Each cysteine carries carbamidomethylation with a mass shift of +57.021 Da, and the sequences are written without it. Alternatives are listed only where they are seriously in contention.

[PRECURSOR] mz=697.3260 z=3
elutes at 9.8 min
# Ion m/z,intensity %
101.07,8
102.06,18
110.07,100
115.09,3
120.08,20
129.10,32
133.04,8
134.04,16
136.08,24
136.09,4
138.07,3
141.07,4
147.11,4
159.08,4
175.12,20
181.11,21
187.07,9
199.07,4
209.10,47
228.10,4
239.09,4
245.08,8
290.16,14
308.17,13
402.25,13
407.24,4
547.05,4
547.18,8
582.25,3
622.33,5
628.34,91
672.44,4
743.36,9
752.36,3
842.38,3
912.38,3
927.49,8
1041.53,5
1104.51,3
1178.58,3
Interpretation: HAVVCQGCHNAIDPEVQR (99%)
Modifications: only the fixed ones; Cleavages seen: 11 of 17; From protein: Testin (TES, Q9UGI8); Organism: Homo sapiens; Precursor neutral mass: 2088.956 Da
Explained peaks: y1 175.12; y3 402.25; y5 628.34; y6 743.36; y8 927.49; y9 1041.53; y10 1178.58; y14^2 842.38; b2 209.10; b3 308.17; b4 407.24; b7 752.36; b8 912.38; b10^2 582.25; b3-H2O 290.16; a2 181.11; immonium Q 101.07; immonium E 102.06; immonium H 110.07; immonium C(cam) 133.04

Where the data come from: The sample under study is from Homo sapiens. Recorded for this sample: material: peripheral blood mononuclear cells; treatment: inflammatory stimulation plus dexamethasone; extract: cytoplasmic proteins. Fragmentation technique: HCD.